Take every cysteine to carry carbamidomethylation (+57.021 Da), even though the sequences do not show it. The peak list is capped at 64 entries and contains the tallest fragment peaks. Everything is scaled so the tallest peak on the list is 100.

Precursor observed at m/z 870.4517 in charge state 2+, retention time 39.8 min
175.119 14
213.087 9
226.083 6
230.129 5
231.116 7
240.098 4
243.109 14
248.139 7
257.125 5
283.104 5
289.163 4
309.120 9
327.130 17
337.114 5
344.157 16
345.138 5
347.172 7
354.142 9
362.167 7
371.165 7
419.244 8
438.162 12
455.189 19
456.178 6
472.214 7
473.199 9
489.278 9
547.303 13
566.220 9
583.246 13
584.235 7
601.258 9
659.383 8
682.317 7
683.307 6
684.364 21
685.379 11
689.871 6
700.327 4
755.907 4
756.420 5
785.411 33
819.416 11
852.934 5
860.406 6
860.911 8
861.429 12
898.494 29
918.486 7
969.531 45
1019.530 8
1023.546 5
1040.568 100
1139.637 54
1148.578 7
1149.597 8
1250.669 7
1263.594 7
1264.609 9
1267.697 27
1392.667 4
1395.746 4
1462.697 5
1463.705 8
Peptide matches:
- ETNQQVAALTHQMIR (prob. 0.99)
PTMs: none
Molecular formula: C72H122N24O24S
Bonds covered: 11 of 14
Peak labels: 175.119 -> y1; 213.087 -> b2-18; 243.109 -> int NQ; 257.125 -> int QQ; 327.130 -> b3-18; 344.157 -> int TNQ; 345.138 -> b3; 371.165 -> int NQQ; 419.244 -> y3; 455.189 -> b4-18; 472.214 -> int TNQQ; 473.199 -> b4; 547.303 -> y4; 583.246 -> b5-18; 584.235 -> b5-17; 601.258 -> b5; 682.317 -> b6-18; 683.307 -> b6-17; 684.364 -> y5; 689.871 -> y12-17^2; 700.327 -> b6; 785.411 -> y6; 898.494 -> y7; 969.531 -> y8; 1023.546 -> y9-17; 1040.568 -> y9; 1139.637 -> y10; 1250.669 -> y11-17; 1267.697 -> y11; 1395.746 -> y12
Apparently also in the isolation window: QFAQDETVCGITVNR/2 at m/z 869.42, with 289.163 -> y2; 347.172 -> b3; 489.278 -> y4; 659.383 -> y6; 819.416 -> y7; 918.486 -> y8; 1019.530 -> y9; 1148.578 -> y10; 1263.594 -> y11; 1462.697 -> y13

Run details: enzyme=trypsin. MS2 fragmentation method: HCD.